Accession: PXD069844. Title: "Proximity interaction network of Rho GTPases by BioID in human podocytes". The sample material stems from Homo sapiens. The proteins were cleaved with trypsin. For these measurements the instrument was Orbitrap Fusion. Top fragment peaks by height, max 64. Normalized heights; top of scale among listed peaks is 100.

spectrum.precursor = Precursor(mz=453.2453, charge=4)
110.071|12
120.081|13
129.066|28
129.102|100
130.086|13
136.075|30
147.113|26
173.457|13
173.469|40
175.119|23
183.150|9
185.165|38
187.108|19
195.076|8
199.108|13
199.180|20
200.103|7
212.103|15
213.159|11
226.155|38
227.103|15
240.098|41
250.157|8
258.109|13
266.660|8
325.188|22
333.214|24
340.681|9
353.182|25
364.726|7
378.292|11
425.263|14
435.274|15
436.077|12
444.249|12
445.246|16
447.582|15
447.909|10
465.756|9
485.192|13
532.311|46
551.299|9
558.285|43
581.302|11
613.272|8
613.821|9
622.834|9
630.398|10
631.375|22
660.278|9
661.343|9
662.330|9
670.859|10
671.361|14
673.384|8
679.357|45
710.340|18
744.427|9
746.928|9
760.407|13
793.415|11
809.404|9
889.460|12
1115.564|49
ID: EQIVPKPEEEVAQK[Carboxymethyl]K
ID confidence: 75%
Neutral mass: 1808.952 Da
Fragment annotation:
110.071|12 "none"
120.081|13 "none"
129.066|28 "none"
129.102|100 "y1-H2O+"
130.086|13 "y1-NH3+"
136.075|30 "none"
147.113|26 "y1+"
173.457|13 "none"
173.469|40 "none"
175.119|23 "none"
183.150|9 "none"
185.165|38 "none"
187.108|19 "none"
195.076|8 "none"
199.108|13 "none"
199.180|20 "none"
200.103|7 "none"
212.103|15 "none"
213.159|11 "none"
226.155|38 "none"
227.103|15 "none"
240.098|41 "b2-H2O+"
250.157|8 "none"
258.109|13 "b2+"
266.660|8 "y4++"
325.188|22 "none"
333.214|24 "y2+"
340.681|9 "none"
353.182|25 "b3-H2O+"
364.726|7 "none"
378.292|11 "none"
425.263|14 "none"
435.274|15 "none"
436.077|12 "none"
444.249|12 "y3-NH3+"
445.246|16 "none"
447.582|15 "y11+++"
447.909|10 "none"
465.756|9 "none"
485.192|13 "internal-PEEE"
532.311|46 "y4+"
551.299|9 "none"
558.285|43 "y9++"
581.302|11 "b10-H2O++"
613.272|8 "none"
613.821|9 "y10-NH3++"
622.834|9 "none"
630.398|10 "none"
631.375|22 "y5+"
660.278|9 "none"
661.343|9 "none"
662.330|9 "none"
670.859|10 "y11++"
671.361|14 "y11++ iso1"
673.384|8 "none"
679.357|45 "none"
710.340|18 "internal-PKPEEE"
744.427|9 "none"
746.928|9 "none"
760.407|13 "none"
793.415|11 "none"
809.404|9 "none"
889.460|12 "y7+"
1115.564|49 "y9+"